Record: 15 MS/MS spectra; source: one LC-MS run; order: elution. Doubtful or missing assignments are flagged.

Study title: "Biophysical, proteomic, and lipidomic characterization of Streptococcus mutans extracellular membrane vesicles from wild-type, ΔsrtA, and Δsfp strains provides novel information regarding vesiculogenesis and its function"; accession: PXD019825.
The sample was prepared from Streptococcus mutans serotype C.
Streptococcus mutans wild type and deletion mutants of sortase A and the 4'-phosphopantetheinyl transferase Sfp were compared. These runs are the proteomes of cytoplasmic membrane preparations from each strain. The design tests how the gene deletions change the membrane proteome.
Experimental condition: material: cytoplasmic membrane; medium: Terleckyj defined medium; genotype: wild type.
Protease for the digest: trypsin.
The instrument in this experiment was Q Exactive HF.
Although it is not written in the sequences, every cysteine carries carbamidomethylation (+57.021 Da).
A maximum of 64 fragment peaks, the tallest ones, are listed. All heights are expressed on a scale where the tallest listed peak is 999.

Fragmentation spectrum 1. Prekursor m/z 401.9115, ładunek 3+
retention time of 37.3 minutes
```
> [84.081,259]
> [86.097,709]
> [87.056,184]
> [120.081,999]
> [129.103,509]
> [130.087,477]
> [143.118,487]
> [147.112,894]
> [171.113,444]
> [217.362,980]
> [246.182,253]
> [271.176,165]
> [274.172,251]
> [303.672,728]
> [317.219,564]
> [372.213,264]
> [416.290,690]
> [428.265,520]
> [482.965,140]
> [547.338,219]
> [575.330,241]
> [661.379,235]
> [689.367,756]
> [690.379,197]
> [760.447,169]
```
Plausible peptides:
1. IRGTFNVVAVK - 0.99
Modified residues: none
Calculated monoisotopic mass: 1202.7135 Da
Source protein: Chaperonin GroEL (groEL, Q8CWW6)
Organism: Streptococcus mutans
Annotated peaks: y(1) = 147.112; y(2) = 246.182; y(3) = 317.219; y(4) = 416.290; b(4) = 428.265; b(5) = 575.330; b(6) = 689.367; y(1)-H2O = 129.103; y(1)-NH3 = 130.087; a(5) = 547.338; a(6) = 661.379; VA-CO internal = 143.118; VA internal = 171.113; imm(K-NH3) = 84.081; imm(L/I) = 86.097; imm(N) = 87.056; imm(F) = 120.081

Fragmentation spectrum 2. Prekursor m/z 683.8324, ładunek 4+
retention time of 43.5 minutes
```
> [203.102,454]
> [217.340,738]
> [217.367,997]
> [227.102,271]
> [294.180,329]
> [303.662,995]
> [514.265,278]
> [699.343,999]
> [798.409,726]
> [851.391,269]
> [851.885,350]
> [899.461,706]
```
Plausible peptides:
1. TTDSAGKEIKPEMDSDKTVANGYFK - 0.90
Modified residues: none
Calculated monoisotopic mass: 2731.3011 Da
Source protein: Zinc ABC transporter substrate-binding protein AdcA (IGS65_001820, A0AAX1K462)
Organism: Streptococcus mutans
Annotated peaks: y(2) = 294.180; y(4) = 514.265; y(6) = 699.343; y(7) = 798.409; y(8) = 899.461; y(15)++ = 851.391; b(2) = 203.102; PE internal = 227.102; y(15)++ M+1 = 851.885

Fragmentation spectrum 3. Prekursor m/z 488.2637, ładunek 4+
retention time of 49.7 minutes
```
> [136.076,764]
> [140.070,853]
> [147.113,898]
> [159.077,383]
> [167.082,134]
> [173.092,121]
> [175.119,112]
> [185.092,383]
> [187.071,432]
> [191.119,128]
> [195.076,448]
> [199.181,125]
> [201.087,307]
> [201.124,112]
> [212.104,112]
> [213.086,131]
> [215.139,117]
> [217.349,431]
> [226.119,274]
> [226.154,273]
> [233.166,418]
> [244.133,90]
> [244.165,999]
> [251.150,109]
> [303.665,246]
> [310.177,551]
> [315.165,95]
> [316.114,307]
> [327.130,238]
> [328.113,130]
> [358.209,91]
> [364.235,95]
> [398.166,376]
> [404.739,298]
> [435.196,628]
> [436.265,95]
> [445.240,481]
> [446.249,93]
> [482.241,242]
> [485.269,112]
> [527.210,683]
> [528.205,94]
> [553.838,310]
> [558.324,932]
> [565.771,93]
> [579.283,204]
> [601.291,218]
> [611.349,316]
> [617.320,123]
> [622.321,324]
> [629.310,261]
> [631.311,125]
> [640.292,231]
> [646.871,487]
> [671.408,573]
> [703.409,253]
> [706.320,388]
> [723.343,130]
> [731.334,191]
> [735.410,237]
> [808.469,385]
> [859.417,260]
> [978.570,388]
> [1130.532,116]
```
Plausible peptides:
1. QTDAELADKGIHIISNPK - 0.99
Modified residues: none
Calculated monoisotopic mass: 1949.0218 Da
Annotated peaks: y(1) = 147.113; y(2) = 244.165; y(3) = 358.209; y(4) = 445.240; y(5) = 558.324; y(6) = 671.408; y(7) = 808.469; y(7)++ = 404.739; y(9) = 978.570; y(10)++ = 553.838; y(11)++ = 611.349; y(12)++ = 646.871; y(13)++ = 703.409; y(2)-H2O = 226.154; b(2)-H2O = 212.104; b(2)-NH3 = 213.086; b(3)-H2O = 327.130; b(3)-NH3 = 328.113; b(4)-H2O = 398.166; b(5)-H2O = 527.210; b(6)-H2O = 640.292; b(12)-H2O++ = 631.311; DA-CO internal = 159.077; AE-CO internal = 173.092; DA internal = 187.071; AE internal = 201.087; IS internal = 201.124; IH internal = 251.150; ADK internal = 315.165; DAE internal = 316.114; IHI internal = 364.235; KGIH internal = 436.265

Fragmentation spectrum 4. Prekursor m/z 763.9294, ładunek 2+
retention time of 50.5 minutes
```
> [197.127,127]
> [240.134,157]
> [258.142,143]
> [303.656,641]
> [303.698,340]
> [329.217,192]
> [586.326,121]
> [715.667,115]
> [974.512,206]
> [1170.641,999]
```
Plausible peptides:
1. ISGVPVVETLDNRK - 0.60
2. none of these - 0.40
Annotated peaks: y(8) = 974.512; y(10) = 1170.641; b(3) = 258.142; b(3)-H2O = 240.134; VP internal = 197.127

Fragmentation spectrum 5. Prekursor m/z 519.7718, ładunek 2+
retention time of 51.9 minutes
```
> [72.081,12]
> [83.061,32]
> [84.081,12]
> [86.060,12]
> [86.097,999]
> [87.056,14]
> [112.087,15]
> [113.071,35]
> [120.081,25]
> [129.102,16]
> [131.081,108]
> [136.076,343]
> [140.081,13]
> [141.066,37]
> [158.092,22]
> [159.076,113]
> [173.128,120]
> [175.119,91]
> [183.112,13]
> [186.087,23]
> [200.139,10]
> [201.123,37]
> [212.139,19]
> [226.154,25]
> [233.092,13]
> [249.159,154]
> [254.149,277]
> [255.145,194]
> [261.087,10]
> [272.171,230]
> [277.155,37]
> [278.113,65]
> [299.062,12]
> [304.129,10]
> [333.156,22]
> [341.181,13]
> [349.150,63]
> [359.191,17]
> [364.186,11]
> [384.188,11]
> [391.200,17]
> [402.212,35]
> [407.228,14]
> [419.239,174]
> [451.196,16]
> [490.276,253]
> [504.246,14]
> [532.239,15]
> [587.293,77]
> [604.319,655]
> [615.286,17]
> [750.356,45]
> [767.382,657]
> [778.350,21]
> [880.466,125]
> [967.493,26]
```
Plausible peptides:
1. ASLYNAFPR - 0.99
Modified residues: none
Calculated monoisotopic mass: 1037.5294 Da
Source protein: Phosphoserine aminotransferase (serC, Q8DSV3)
Organism: Streptococcus mutans
Annotated peaks: y(1) = 175.119; y(2) = 272.171; y(3) = 419.239; y(4) = 490.276; y(5) = 604.319; y(7) = 880.466; y(8) = 967.493; b(2) = 159.076; y(1)-NH3 = 158.092; y(2)-NH3 = 255.145; y(3)-NH3 = 402.212; y(5)-NH3 = 587.293; b(2)-H2O = 141.066; b(3)-H2O = 254.149; b(5)-NH3 = 532.239; a(2) = 131.081; SL-CO internal = 173.128; SL-H2O internal = 183.112; NA internal = 186.087; SL internal = 201.123; LY-CO internal = 249.159; LY internal = 277.155; YN internal = 278.113; NAF internal = 333.156; YNA internal = 349.150; SLY internal = 364.186; LYN internal = 391.200; imm(L/I) = 86.097; imm(N) = 87.056; imm(R-NH3) = 112.087; imm(F) = 120.081; imm(Y) = 136.076

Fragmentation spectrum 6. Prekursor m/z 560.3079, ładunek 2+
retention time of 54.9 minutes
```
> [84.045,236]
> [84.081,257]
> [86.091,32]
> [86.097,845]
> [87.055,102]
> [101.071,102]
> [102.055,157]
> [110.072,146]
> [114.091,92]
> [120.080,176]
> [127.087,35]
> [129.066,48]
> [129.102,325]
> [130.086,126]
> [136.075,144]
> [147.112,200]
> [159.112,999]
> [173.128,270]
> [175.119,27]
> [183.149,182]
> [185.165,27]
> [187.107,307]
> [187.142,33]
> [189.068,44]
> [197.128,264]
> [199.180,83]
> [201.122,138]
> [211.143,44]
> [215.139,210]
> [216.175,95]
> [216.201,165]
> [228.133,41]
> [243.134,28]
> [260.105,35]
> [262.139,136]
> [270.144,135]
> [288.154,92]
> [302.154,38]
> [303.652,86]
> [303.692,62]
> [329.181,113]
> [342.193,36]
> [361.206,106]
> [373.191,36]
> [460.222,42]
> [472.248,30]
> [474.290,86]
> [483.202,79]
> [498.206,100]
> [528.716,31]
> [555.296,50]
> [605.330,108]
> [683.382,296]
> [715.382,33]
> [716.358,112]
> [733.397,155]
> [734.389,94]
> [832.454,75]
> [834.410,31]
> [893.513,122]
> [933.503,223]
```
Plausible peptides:
1. SVTVQMLVDK - 0.99
Modified residues: none
Calculated monoisotopic mass: 1118.6005 Da
Source protein: HPr kinase/phosphorylase (hprK, Q9ZA56)
Organism: Streptococcus mutans
Annotated peaks: y(1) = 147.112; y(2) = 262.139; y(3) = 361.206; y(4) = 474.290; y(5) = 605.330; y(7) = 832.454; y(8) = 933.503; b(2) = 187.107; b(3) = 288.154; y(1)-H2O = 129.102; y(1)-NH3 = 130.086; y(6)-H2O = 715.382; y(6)-NH3 = 716.358; b(3)-H2O = 270.144; a(2) = 159.112; VT-CO internal = 173.128; VT internal = 201.122; VQ internal = 228.133; QM internal = 260.105; TVQ internal = 329.181; QML internal = 373.191; TVQM internal = 460.222; imm(Q-NH3) = 84.045; imm(K-NH3) = 84.081; imm(L/I) = 86.097; imm(Q) = 101.071

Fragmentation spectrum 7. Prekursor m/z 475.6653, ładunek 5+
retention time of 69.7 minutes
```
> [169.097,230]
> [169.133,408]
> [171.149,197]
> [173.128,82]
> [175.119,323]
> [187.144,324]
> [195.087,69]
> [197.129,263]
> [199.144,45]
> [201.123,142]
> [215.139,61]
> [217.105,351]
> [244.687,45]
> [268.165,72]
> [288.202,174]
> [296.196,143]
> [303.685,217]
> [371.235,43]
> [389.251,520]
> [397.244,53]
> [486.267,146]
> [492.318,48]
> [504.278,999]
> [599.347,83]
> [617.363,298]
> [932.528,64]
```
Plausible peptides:
1. APVVTIMGHVDHGKTTLLDTLR - 0.90
Modified residues: none
Calculated monoisotopic mass: 2373.2838 Da
Source protein: Translation initiation factor IF-2 (infB, Q8DVP9)
Organism: Streptococcus mutans
Annotated peaks: y(1) = 175.119; y(2) = 288.202; y(3) = 389.251; y(4) = 504.278; y(5) = 617.363; y(8) = 932.528; b(2) = 169.097; b(3) = 268.165; y(3)-H2O = 371.235; y(4)-H2O = 486.267; y(5)-H2O = 599.347; PV-CO internal = 169.133; VV-CO internal = 171.149; VT-CO internal = 173.128; TI-CO internal = 187.144; GH internal = 195.087; PV internal = 197.129; VV internal = 199.144; VT internal = 201.123; TI internal = 215.139; PVV internal = 296.196; PVVT internal = 397.244

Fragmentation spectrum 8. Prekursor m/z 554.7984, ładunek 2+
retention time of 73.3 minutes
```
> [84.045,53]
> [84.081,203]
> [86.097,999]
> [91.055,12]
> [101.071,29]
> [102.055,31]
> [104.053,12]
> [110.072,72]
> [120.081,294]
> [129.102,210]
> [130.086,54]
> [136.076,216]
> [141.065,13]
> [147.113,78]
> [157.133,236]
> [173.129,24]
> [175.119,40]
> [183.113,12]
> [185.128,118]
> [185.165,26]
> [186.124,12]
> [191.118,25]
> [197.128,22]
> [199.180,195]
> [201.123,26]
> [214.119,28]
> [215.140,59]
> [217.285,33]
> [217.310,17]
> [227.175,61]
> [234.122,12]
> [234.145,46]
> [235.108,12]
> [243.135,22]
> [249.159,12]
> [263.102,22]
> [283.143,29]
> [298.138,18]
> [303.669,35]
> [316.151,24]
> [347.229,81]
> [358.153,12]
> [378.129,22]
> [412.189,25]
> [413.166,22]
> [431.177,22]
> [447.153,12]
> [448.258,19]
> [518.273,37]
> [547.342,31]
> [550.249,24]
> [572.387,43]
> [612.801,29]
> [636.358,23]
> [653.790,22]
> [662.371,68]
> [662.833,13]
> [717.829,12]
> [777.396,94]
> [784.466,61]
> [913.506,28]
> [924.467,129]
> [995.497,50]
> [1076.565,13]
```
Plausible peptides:
1. LAFDDSILSK - 0.99
Modified residues: none
Calculated monoisotopic mass: 1107.5812 Da
Source protein: Ferrous iron transport protein A (IGS65_005110, A0AAX1JZL0)
Organism: Streptococcus mutans
Annotated peaks: y(1) = 147.113; y(2) = 234.145; y(3) = 347.229; y(5) = 547.342; y(6) = 662.371; y(7) = 777.396; y(8) = 924.467; y(9) = 995.497; b(2) = 185.128; y(1)-H2O = 129.102; y(1)-NH3 = 130.086; a(2) = 157.133; SI-CO internal = 173.129; SI-H2O internal = 183.113; IL-CO internal = 199.180; SI internal = 201.123; IL internal = 227.175; FD-CO internal = 235.108; FD internal = 263.102; DSI-H2O internal = 298.138; DSI internal = 316.151; FDD internal = 378.129; DDSI internal = 431.177; imm(K-NH3) = 84.081; imm(L/I) = 86.097; imm(F) = 120.081

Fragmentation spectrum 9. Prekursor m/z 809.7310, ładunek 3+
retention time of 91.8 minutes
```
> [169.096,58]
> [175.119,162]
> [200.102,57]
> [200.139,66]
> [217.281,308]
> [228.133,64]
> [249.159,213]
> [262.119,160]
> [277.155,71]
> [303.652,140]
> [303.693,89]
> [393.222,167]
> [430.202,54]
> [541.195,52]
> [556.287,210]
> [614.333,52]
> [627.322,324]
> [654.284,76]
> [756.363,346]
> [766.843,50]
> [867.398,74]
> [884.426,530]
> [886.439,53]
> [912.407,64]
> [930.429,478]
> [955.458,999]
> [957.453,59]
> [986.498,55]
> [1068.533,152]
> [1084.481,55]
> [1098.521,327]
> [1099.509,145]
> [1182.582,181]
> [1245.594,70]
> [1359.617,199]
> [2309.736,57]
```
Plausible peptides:
1. YIISHSNDPAFNIAQEAYAFR - 0.99
Modified residues: none
Calculated monoisotopic mass: 2426.1655 Da
Source protein: lipoate--protein ligase (IGS65_008310, A0AAX1K295)
Organism: Streptococcus mutans
Annotated peaks: y(1) = 175.119; y(3) = 393.222; y(4) = 556.287; y(5) = 627.322; y(6) = 756.363; y(7) = 884.426; y(8) = 955.458; y(9) = 1068.533; y(10) = 1182.582; b(2) = 277.155; b(5) = 614.333; b(8) = 930.429; b(10) = 1098.521; b(11) = 1245.594; b(12) = 1359.617; y(7)-NH3 = 867.398; b(8)-H2O = 912.407; a(2) = 249.159; PA internal = 169.096; AQ internal = 200.102; NI-CO internal = 200.139; NI internal = 228.133; FN internal = 262.119

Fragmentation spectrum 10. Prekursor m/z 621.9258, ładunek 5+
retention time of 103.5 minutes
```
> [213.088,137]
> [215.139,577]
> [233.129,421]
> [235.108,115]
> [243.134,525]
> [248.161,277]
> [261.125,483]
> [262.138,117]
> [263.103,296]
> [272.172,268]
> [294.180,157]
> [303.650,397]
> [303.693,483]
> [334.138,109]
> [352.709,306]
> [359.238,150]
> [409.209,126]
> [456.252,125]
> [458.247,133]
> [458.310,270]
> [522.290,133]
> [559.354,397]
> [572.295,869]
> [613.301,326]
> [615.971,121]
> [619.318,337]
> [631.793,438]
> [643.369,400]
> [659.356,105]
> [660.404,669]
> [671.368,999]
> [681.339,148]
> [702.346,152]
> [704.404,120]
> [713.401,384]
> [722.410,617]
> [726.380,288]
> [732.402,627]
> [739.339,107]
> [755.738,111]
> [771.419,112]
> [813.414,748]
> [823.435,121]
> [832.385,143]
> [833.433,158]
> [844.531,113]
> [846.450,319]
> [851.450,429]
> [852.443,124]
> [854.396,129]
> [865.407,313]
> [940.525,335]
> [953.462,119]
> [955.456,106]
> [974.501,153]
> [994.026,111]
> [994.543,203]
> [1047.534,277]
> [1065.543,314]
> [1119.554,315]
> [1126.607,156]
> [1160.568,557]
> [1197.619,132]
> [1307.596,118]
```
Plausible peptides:
1. RLGMNVLGYDPYVSIETAWNISSHVKR - 0.90
Modified residues: none
Calculated monoisotopic mass: 3104.5866 Da
Source protein: D-3-phosphoglycerate dehydrogenase (IGS65_000500, A0AAX1K2S6)
Organism: Streptococcus mutans
Annotated peaks: y(6) = 713.401; y(8) = 940.525; y(9) = 1126.607; y(17)++ = 994.026; b(4) = 458.247; b(5) = 572.295; b(6) = 671.368; b(10) = 1119.554; b(12)-H2O++ = 681.339; a(6) = 643.369
Looks chimeric with: AFKPEEYWSIDGFFK (3+), giving y(2) = 294.180; b(6) = 702.346; y(6) = 726.380; y(7) = 813.414; b(7) = 865.407

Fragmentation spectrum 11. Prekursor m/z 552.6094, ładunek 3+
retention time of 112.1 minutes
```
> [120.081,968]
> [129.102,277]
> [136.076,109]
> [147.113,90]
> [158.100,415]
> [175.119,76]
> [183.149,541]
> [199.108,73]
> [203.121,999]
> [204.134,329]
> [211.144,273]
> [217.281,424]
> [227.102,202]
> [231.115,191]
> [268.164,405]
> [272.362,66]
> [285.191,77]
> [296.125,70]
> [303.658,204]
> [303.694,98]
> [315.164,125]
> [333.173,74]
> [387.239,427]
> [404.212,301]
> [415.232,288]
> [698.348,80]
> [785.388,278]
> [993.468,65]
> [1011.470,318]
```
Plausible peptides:
1. MVPLGFPESFFAEGK - 0.99
Modified residues: none
Calculated monoisotopic mass: 1654.8065 Da
Annotated peaks: y(1) = 147.113; y(2) = 204.134; y(3) = 333.173; y(4) = 404.212; y(6) = 698.348; y(7) = 785.388; y(9) = 1011.470; b(2) = 231.115; y(1)-H2O = 129.102; y(3)-H2O = 315.164; y(9)-H2O = 993.468; a(2) = 203.121; PL-CO internal = 183.149; PE-CO internal = 199.108; PL internal = 211.144; PE internal = 227.102; PLG internal = 268.164; PLGF internal = 415.232; imm(F) = 120.081

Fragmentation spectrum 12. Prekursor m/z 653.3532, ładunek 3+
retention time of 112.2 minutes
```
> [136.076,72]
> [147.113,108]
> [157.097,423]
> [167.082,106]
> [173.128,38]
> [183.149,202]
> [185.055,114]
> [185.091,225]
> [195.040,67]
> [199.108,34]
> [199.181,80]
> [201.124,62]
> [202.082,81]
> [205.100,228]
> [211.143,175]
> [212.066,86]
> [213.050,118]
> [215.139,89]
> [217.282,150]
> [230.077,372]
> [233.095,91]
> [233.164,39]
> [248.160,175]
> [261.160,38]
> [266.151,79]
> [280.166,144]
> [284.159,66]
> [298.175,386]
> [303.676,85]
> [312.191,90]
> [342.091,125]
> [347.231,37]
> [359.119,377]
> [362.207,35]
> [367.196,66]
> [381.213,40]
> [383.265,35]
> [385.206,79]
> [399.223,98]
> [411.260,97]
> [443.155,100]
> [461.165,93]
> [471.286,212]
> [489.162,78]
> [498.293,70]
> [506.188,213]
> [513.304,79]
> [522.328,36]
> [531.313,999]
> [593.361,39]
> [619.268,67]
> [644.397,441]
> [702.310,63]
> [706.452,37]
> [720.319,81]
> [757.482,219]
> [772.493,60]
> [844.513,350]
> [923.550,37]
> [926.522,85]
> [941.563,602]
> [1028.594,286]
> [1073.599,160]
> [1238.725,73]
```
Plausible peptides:
1. DNEFITPLSPSILPSVTK - 0.99
Modified residues: none
Calculated monoisotopic mass: 1957.0408 Da
Source protein: Branched-chain-amino-acid aminotransferase (IGS65_002285, A0AAX1K3V3)
Organism: Streptococcus mutans
Annotated peaks: y(1) = 147.113; y(2) = 248.160; y(3) = 347.231; y(5) = 531.313; y(6) = 644.397; y(7) = 757.482; y(8) = 844.513; y(9) = 941.563; y(9)++ = 471.286; y(10) = 1028.594; y(12) = 1238.725; b(2) = 230.077; b(3) = 359.119; b(4) = 506.188; b(5) = 619.268; b(6) = 720.319; y(5)-H2O = 513.304; y(9)-H2O = 923.550; b(2)-H2O = 212.066; b(2)-NH3 = 213.050; b(3)-NH3 = 342.091; b(4)-NH3 = 489.162; b(6)-H2O = 702.310; a(2) = 202.082; SP-CO internal = 157.097; SP-H2O internal = 167.082; LS-CO internal = 173.128; PL-CO internal = 183.149; SP internal = 185.091; TP internal = 199.108; LS internal = 201.124; PL internal = 211.143; IT internal = 215.139; FI-CO internal = 233.164; FI internal = 261.160; PSV-H2O internal = 266.151; PLS-H2O internal = 280.166; PSV internal = 284.159; PLS internal = 298.175; ITP internal = 312.191; FIT internal = 362.207; LSPS internal = 385.206; TPLS internal = 399.223; PSIL internal = 411.260

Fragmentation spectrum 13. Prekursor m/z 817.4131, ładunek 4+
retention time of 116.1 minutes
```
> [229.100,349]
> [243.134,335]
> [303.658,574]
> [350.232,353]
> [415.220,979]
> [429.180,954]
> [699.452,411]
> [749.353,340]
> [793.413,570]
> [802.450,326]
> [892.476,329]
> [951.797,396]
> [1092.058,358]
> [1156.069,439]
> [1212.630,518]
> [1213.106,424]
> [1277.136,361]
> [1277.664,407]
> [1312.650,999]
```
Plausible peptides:
1. AEITPMAEIETEENRITFEGLVFDVERK - 0.90
Modified residues: none
Calculated monoisotopic mass: 3265.6177 Da
Source protein: DNA polymerase III PolC-type (polC, Q8DWE0)
Organism: Streptococcus mutans
Annotated peaks: y(6) = 793.413; y(7) = 892.476; y(19)++ = 1156.069; y(20)++ = 1212.630; y(21)++ = 1277.136; y(22)++ = 1312.650; b(4) = 415.220; PM internal = 229.100; EI internal = 243.134; PMAE internal = 429.180

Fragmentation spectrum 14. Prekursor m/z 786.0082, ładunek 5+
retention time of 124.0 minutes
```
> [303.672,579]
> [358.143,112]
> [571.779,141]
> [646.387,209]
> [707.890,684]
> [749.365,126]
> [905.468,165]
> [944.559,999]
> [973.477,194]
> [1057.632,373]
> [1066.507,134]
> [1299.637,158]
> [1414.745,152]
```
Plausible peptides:
1. QKAVDTLGEEAAAVFDAHLM(ox)VLADPEMIGQIKETIR - 0.60
2. none of these - 0.40
Annotated peaks: y(5) = 646.387; y(8) = 944.559; y(9) = 1057.632; y(12) = 1414.745; y(12)++ = 707.890; b(11)++ = 571.779; PEM internal = 358.143

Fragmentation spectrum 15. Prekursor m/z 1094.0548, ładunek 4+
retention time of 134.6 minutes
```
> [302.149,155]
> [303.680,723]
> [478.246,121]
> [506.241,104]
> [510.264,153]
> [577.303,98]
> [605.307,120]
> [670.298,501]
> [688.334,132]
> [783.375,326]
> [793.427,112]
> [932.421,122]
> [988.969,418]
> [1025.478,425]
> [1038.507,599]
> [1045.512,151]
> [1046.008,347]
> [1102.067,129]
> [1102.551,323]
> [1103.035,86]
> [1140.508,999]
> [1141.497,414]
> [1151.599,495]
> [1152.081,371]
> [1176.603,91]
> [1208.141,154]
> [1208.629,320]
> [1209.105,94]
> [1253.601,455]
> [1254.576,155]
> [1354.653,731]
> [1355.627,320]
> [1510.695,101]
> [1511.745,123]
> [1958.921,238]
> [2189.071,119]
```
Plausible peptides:
1. IIPSSYDKLEELRDSDEVLVIPGFFGVTIDNQICTFSR - 0.90
Modified residues: only the fixed ones
Calculated monoisotopic mass: 4372.1937 Da
Source protein: Aspartokinase (IGS65_000050, A0AAX1K2Q1)
Organism: Streptococcus mutans
Annotated peaks: y(4) = 510.264; y(5) = 670.298; y(6) = 783.375; y(8) = 1025.478; y(9) = 1140.508; y(10) = 1253.601; y(11) = 1354.653; y(17) = 1958.921; b(18)++ = 1045.512; b(19)++ = 1102.067; b(20)++ = 1151.599; b(21)++ = 1208.141; PGF internal = 302.149; PGFFG internal = 506.241; PGFFGV internal = 605.307; b(18)++ M+1 = 1046.008